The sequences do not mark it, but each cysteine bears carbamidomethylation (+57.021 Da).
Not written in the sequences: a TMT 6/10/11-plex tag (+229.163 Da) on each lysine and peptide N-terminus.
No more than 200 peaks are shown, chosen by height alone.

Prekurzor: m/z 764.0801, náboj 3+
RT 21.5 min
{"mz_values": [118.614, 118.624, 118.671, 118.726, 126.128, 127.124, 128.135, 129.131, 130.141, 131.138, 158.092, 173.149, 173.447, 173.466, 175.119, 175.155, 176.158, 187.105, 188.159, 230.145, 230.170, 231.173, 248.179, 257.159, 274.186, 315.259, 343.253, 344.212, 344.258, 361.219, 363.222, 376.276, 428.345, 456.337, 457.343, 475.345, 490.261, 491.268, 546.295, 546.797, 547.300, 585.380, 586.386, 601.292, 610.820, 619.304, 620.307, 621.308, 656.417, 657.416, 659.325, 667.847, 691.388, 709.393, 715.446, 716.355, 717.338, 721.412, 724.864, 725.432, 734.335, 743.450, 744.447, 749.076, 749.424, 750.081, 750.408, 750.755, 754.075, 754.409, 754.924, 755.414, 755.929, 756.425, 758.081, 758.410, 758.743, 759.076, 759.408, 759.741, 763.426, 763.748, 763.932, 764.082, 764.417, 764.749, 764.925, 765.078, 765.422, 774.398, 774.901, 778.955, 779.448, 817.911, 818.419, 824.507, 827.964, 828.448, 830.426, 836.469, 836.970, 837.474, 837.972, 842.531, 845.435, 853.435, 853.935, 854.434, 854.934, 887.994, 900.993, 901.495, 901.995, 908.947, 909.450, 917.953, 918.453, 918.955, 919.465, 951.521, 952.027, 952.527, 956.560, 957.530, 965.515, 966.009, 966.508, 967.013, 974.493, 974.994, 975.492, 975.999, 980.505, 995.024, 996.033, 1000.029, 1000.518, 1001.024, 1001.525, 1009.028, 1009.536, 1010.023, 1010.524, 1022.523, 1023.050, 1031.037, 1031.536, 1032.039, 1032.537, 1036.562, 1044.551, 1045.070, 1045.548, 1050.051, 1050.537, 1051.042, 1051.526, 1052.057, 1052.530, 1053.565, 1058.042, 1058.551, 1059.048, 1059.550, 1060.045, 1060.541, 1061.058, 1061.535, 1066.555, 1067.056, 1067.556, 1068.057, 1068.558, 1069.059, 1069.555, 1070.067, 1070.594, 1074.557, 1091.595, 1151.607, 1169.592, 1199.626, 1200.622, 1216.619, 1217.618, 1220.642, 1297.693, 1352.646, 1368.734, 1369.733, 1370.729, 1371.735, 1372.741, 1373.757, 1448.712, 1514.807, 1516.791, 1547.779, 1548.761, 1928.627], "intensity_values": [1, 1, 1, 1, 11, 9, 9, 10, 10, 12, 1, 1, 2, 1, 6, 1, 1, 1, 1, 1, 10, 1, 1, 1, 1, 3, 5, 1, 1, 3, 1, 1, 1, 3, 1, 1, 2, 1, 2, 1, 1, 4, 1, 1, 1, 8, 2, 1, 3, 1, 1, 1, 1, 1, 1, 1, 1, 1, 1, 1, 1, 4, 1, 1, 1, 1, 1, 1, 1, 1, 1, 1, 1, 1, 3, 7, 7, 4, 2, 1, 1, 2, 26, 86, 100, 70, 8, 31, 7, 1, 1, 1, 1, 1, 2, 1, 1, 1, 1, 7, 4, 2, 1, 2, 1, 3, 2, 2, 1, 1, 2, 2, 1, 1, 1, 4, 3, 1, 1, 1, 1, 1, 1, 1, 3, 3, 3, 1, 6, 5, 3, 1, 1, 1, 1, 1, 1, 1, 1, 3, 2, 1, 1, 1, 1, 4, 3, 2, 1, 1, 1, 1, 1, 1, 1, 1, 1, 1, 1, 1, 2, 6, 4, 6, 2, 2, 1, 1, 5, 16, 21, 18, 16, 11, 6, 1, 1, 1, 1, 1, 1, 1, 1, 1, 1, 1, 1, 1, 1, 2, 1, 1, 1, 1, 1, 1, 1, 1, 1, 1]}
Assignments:
175.119  y1
274.186  y2
361.219  y3
490.261  y4
619.304  y5
734.335  y6
1091.595  y7
546.295  y7++
1220.642  y8
610.820  y8++
667.847  y9++
1448.712  y10
724.864  y10++
1547.779  y11
774.398  y11++
817.911  y12++
853.435  y13++
917.953  y14++
974.493  y15++
343.253  b1
456.337  b2
585.380  b3
656.417  b4
743.450  b5
956.560  b7
1070.594  b8
778.955  b10++
836.469  b11++
900.993  b12++
965.515  b13++
1009.028  b14++
1058.551  b15++
158.092  y1-NH3
257.159  y2-NH3
601.292  y5-H2O
1074.557  y7-NH3
659.325  y9-NH3++
716.355  y10-NH3++
908.947  y14-H2O++
725.432  b5-H2O
824.507  b6-H2O
1053.565  b8-NH3
827.964  b11-NH3++
1000.029  b14-H2O++
1000.518  b14-NH3++
1050.051  b15-NH3++
315.259  a1
428.345  a2
758.081  precursor-H2O+++
758.410  precursor-NH3+++
764.082  precursor+++
187.105  int SV
230.170  cleaved tag
126.128  tag reporter
127.124  tag reporter
128.135  tag reporter
129.131  tag reporter
130.141  tag reporter
131.138  tag reporter
231.173  cleaved tag isotope
344.258  b1 isotope
457.343  b2 isotope
491.268  y4 isotope
546.797  y7++ isotope
547.300  y7++ 2nd isotope
586.386  b3 isotope
620.307  y5 isotope
621.308  y5 2nd isotope
657.416  b4 isotope
744.447  b5 isotope
758.743  precursor-NH3+++ isotope
759.076  precursor-NH3+++ 2nd isotope
759.408  precursor-NH3+++ 3rd isotope
764.417  precursor+++ isotope
764.749  precursor+++ 2nd isotope
765.078  precursor+++ 3rd isotope
774.901  y11++ isotope
818.419  y12++ isotope
836.970  b11++ isotope
837.474  b11++ 2nd isotope
837.972  b11++ 3rd isotope
853.935  y13++ isotope
854.434  y13++ 2nd isotope
854.934  y13++ 3rd isotope
901.495  b12++ isotope
901.995  b12++ 2nd isotope
909.450  y14-H2O++ isotope
918.453  y14++ isotope
918.955  y14++ 2nd isotope
966.009  b13++ isotope
966.508  b13++ 2nd isotope
967.013  b13++ 3rd isotope
974.994  y15++ isotope
975.492  y15++ 2nd isotope
975.999  y15++ 3rd isotope
1001.024  b14-NH3++ isotope
1001.525  b14-NH3++ 2nd isotope
1009.536  b14++ isotope
1059.048  b15++ isotope
1059.550  b15++ 2nd isotope
1060.045  b15++ 3rd isotope
Peptide call: LLEASVNNEKDEESVR
Posterior probability: 99%
Elemental formula: C91[13C]8H166N24[15N]2O35 | Theoretical neutral mass: 2289.2218 Da | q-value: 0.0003

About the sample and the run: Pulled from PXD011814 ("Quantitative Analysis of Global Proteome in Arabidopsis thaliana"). The sample was obtained from Arabidopsis thaliana. Sample details: material: seedling. The enzyme used for digestion was trypsin. MS2 spectra: HCD, acquired on Q Exactive.